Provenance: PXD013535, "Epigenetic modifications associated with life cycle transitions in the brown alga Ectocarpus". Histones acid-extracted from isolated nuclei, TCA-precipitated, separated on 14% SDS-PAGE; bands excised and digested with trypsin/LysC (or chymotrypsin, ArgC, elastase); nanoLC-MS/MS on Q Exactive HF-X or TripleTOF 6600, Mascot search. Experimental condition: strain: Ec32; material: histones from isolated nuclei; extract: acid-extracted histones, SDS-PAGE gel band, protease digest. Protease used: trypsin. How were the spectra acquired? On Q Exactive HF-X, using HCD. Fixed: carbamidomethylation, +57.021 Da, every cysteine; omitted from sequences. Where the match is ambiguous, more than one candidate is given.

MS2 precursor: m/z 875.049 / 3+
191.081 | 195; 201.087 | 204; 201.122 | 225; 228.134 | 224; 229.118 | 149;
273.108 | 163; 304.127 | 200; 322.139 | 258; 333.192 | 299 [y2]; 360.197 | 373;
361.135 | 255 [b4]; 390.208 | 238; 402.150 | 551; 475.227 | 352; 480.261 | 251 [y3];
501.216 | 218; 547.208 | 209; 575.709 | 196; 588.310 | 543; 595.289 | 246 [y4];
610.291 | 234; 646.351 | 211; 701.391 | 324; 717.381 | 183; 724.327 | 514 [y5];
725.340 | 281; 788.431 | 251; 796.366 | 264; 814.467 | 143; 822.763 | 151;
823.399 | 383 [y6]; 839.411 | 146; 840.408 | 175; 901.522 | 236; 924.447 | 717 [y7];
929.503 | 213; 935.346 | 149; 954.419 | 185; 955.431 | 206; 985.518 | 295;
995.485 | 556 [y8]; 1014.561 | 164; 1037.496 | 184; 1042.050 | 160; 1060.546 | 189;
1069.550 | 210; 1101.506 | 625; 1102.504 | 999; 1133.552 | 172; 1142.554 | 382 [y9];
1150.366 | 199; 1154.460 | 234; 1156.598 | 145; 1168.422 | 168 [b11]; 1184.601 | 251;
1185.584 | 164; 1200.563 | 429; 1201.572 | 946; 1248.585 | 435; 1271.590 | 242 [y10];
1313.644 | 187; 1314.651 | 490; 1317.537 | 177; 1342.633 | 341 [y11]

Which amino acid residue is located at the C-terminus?
K, lysine.

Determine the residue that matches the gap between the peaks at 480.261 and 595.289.
The spacing comes out at 115.028. That corresponds to aspartate (D), residue mass 115.027.

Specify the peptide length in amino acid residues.
23 residues long.

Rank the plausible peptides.
SSADWGDSM(+15.99)QSLAEFATVEDFWK [99%]

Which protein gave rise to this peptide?
Eukaryotic translation initiation factor 4E-like 1 (EIF4E-like1, D8LTT3), residues 26 to 48.

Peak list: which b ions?
b4 and b11.